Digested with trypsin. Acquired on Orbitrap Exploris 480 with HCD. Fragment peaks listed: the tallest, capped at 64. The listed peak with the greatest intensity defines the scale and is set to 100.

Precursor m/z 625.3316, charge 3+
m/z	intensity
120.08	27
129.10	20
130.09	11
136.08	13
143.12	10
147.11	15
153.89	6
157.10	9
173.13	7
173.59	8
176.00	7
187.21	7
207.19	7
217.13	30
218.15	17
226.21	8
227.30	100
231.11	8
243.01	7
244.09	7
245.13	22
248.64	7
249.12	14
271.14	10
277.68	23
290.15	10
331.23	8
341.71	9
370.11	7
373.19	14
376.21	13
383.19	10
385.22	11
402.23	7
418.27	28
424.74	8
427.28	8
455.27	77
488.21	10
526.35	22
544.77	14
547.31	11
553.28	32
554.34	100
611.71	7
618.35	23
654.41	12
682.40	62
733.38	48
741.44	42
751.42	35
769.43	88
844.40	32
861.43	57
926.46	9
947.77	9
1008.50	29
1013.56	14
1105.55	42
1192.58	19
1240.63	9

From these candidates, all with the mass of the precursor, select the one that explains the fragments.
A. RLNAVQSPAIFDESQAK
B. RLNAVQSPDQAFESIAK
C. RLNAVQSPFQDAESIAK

Candidate C, RLNAVQSPFQDAESIAK. Matches (b and y ions) = 13 for A, 16 for B and 20 for C.

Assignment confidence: firm
Annotated peaks:
147.11 y1
218.15 y2
331.23 y3
418.27 y4
547.31 y5
618.35 y6
733.38 y7
861.43 y8
1008.50 y9
1105.55 y10
553.28 y10++
1192.58 y11
455.27 b4
554.34 b5
277.68 b5++
682.40 b6
341.71 b6++
769.43 b7
385.22 b7++
1013.56 b9
129.10 y1-H2O
130.09 y1-NH3
844.40 y8-NH3
544.77 y10-NH3++
751.42 b7-H2O
376.21 b7-H2O++
424.74 b8-H2O++
427.28 a4
526.35 a5
654.41 a6
741.44 a7
217.13 int. PF-CO
244.09 int. QD
245.13 int. PF
373.19 int. PFQ
488.21 int. PFQD
120.08 imm(F)